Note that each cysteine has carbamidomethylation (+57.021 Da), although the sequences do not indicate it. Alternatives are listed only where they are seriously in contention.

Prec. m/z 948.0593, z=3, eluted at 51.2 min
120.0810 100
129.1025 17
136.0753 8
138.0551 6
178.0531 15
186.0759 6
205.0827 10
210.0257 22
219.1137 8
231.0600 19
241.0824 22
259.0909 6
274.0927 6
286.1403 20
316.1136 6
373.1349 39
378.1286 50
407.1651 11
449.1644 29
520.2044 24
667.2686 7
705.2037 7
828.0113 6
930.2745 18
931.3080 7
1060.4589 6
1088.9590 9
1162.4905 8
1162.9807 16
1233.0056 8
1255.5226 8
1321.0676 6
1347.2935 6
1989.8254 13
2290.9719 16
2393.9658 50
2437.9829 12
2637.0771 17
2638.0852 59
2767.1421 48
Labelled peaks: immonium F (120.0810) | y2 (205.0827) | FA internal (219.1137) | b2 (231.0600) | EE-18 internal (241.0824) | EE internal (259.0909) | y3-18 (316.1136) | b3 (378.1286) | b4 (449.1644) | b5 (520.2044) | b6 (667.2686) | y21^2 (1233.0056) | b19 (2290.9719) | y20 (2393.9658) | b20 (2437.9829) | b22 (2638.0852) | b23 (2767.1421)
Call: DDFAAFVEKCCKADDKETCFAEEG (high, 90%)
Chemical formula: C119H176N30O45S3; Calculated mass: 2841.1568 Da; Share of listed intensity explained: 63%; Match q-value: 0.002; From protein: Albumin (ALB, P02768); Protein positions: 573-596; Organism: Homo sapiens; Observed mass: 2841.156 Da

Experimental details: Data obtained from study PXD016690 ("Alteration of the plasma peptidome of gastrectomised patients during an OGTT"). Taxon: Homo sapiens. Sample conditions: material: blood plasma; extract: acetonitrile precipitation and HLB solid-phase extraction (peptides). Prep note: protease digestion skipped. The instrument in this experiment was Q Exactive.